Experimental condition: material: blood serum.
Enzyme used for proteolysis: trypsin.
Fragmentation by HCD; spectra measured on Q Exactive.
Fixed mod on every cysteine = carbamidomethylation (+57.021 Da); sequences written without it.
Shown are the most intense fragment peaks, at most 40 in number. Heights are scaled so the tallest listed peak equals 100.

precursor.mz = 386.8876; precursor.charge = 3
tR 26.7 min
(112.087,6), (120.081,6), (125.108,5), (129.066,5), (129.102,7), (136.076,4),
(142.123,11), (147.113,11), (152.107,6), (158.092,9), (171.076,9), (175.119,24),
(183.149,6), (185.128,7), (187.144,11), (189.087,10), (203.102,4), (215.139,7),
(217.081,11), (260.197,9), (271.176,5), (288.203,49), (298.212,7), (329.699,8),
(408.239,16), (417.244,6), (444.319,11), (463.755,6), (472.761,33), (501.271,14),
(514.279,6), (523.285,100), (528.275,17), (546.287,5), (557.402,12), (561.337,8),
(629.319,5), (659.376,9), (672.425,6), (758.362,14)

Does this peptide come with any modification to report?
No reportable modification.

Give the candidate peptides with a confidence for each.
- LTERLEELR, probability 0.99

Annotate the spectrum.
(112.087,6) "imm(R-NH3)", (120.081,6) "?", (125.108,5) "?", (129.066,5) "?", (129.102,7) "?", (136.076,4) "?",
(142.123,11) "?", (147.113,11) "?", (152.107,6) "?", (158.092,9) "y1-NH3", (171.076,9) "?", (175.119,24) "y1",
(183.149,6) "?", (185.128,7) "?", (187.144,11) "a2", (189.087,10) "?", (203.102,4) "?", (215.139,7) "b2",
(217.081,11) "?", (260.197,9) "?", (271.176,5) "y2-NH3", (288.203,49) "y2", (298.212,7) "?", (329.699,8) "?",
(408.239,16) "y6++", (417.244,6) "y3", (444.319,11) "?", (463.755,6) "y7-H2O++", (472.761,33) "y7++", (501.271,14) "?",
(514.279,6) "y8-H2O++", (523.285,100) "y8++", (528.275,17) "y4-H2O", (546.287,5) "y4", (557.402,12) "?", (561.337,8) "?",
(629.319,5) "?", (659.376,9) "y5", (672.425,6) "?", (758.362,14) "?"

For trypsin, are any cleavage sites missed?
Uncut after R4; total 1.

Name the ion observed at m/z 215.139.
m/z 215.139 is b2: the first 2 residues (LT), charge 1+.

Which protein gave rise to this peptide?
Apolipoprotein A-I (apoa1, P27007), residues 193 to 201 (shared; other genes: 2).

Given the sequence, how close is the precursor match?
The mass error is +0.5 ppm, as the calculated m/z is 386.8874.